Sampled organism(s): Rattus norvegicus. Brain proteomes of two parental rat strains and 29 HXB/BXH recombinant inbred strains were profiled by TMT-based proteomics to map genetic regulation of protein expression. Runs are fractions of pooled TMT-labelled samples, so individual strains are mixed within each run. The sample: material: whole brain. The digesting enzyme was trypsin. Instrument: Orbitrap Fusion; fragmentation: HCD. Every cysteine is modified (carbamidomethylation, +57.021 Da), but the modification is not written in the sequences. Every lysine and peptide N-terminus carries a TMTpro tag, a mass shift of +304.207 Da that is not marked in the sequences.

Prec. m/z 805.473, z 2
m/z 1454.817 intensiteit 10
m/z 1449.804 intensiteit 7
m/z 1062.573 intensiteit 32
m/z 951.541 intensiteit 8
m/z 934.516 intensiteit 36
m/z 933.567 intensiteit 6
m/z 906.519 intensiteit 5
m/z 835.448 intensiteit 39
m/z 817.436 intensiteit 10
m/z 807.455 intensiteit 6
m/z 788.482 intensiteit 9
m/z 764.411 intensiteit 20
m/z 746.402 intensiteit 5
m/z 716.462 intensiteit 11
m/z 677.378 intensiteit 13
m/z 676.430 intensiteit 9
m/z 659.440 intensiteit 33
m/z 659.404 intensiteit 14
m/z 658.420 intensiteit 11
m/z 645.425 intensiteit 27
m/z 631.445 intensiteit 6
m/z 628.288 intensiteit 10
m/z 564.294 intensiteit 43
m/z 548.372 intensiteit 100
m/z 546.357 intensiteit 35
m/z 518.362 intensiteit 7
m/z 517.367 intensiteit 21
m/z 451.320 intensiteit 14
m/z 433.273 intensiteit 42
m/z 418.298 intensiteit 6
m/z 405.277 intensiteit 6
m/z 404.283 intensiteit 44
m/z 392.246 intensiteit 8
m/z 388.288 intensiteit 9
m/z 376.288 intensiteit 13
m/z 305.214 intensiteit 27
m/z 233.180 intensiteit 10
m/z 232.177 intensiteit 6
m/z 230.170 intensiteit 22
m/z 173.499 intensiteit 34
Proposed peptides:
#1 SGDISAVQPK (0.99)
PTMs: only the fixed ones
Chemical formula: C58[13C]14H122N14[15N]4O22
Theoretical neutral mass: 1608.9332 Da
Explained intensity: 52%
Bonds covered: 8 of 9
Source protein: O-phosphoseryl-tRNA(Sec) selenium transferase (Sepsecs, A6IJH3)
Location: 98-107
Observed mass: 1608.931 Da
Annotated peaks: intact tag = 305.21, b1 = 392.25, y1 = 451.32, y2 = 548.37, b3 = 564.29, y3-H2O = 658.42, y3-NH3 = 659.40, y3 = 676.43, b4 = 677.38, b5-H2O = 746.40, b5 = 764.41, a6 = 807.46, b6-H2O = 817.44, b6 = 835.45, a7 = 906.52, y6 = 933.57, b7 = 934.52, b8 = 1062.57